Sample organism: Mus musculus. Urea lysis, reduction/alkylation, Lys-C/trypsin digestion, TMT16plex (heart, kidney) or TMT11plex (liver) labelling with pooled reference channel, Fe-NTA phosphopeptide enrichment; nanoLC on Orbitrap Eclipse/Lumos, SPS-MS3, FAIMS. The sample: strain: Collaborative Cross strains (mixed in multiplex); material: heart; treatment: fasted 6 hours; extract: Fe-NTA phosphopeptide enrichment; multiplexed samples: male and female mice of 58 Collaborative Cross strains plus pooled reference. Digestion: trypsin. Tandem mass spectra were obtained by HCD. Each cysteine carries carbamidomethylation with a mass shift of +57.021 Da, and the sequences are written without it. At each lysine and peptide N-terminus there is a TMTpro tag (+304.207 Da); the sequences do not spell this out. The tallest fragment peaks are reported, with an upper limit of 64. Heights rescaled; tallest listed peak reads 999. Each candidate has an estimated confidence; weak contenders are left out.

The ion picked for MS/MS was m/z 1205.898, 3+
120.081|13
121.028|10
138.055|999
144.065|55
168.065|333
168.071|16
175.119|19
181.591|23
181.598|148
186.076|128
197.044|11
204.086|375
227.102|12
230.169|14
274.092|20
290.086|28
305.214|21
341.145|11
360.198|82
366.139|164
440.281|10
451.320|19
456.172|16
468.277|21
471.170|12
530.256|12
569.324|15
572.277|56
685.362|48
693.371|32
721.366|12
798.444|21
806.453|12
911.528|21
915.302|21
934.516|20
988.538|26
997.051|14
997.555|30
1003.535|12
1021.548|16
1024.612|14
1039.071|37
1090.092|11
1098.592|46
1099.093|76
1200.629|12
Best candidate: YTGN(+1622.58)ASALLILPDQGR
Certainty: 90%
Calculated monoisotopic mass: 3614.6781 Da | Explained intensity: 82% | Backbone bonds with an ion: 9 of 15 | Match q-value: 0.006 | From protein: Serine protease inhibitor A3K (Serpina3k, P07759) | Organism: Mus musculus
Peak annotations: ox HexNAc fragment 138.06, ox HexNAc fragment 144.07, ox HexNAc-2H2O 168.07, y1 175.12, ox HexNAc-H2O 186.08, ox HexNAc 204.09, tag ion 305.21, int. PDQ 341.15, y3 360.20, ox HexHexNAc 366.14, a1 440.28, b1 468.28, b2 569.32, y5 572.28, y6 685.36, y7 798.44, y8 911.53, Y0²⁺ 997.05, Y0²⁺ 13C 997.56, y9 1024.61, Y1²⁺ 1098.59, Y1²⁺ 13C 1099.09